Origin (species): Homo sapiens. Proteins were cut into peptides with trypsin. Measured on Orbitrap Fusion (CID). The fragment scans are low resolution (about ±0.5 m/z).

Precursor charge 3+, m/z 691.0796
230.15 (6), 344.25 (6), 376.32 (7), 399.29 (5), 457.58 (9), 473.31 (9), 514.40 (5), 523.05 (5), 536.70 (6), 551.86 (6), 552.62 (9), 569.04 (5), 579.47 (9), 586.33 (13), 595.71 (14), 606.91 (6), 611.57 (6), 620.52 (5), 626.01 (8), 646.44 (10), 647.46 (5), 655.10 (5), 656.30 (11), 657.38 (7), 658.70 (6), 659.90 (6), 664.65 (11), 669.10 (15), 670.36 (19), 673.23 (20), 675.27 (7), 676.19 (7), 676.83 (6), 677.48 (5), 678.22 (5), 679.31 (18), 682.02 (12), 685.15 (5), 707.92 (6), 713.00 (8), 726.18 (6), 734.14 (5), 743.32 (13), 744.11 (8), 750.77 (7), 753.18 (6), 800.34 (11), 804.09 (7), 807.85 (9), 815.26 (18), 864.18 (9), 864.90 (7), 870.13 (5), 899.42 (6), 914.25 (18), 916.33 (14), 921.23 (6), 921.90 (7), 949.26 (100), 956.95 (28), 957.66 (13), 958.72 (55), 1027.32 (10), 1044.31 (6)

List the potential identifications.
{"[TMT6plex]-NLEASAVIQGLVK[TMT6plex]DR": "99%"}

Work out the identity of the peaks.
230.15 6 unassigned
344.25 6 unassigned
376.32 7 unassigned
399.29 5 unassigned
457.58 9 b7^2
473.31 9 unassigned
514.40 5 unassigned
523.05 5 unassigned
536.70 6 unassigned
551.86 6 unassigned
552.62 9 unassigned
569.04 5 unassigned
579.47 9 y8^2
586.33 13 b3
595.71 14 unassigned
606.91 6 unassigned
611.57 6 unassigned
620.52 5 unassigned
626.01 8 unassigned
646.44 10 unassigned
647.46 5 unassigned
655.10 5 unassigned
656.30 11 unassigned
657.38 7 unassigned
658.70 6 unassigned
659.90 6 unassigned
664.65 11 y10^2
669.10 15 unassigned
670.36 19 unassigned
673.23 20 unassigned
675.27 7 unassigned
676.19 7 unassigned
676.83 6 unassigned
677.48 5 unassigned
678.22 5 unassigned
679.31 18 unassigned
682.02 12 unassigned
685.15 5 unassigned
707.92 6 y11^2
713.00 8 unassigned
726.18 6 b5-H2O
734.14 5 unassigned
743.32 13 y12^2
744.11 8 unassigned
750.77 7 unassigned
753.18 6 unassigned
800.34 11 unassigned
804.09 7 unassigned
807.85 9 y13^2
815.26 18 b6
864.18 9 y14^2
864.90 7 unassigned
870.13 5 unassigned
899.42 6 unassigned
914.25 18 b7
916.33 14 y6
921.23 6 unassigned
921.90 7 unassigned
949.26 100 b14^2
956.95 28 unassigned
957.66 13 unassigned
958.72 55 unassigned
1027.32 10 b8
1044.31 6 y7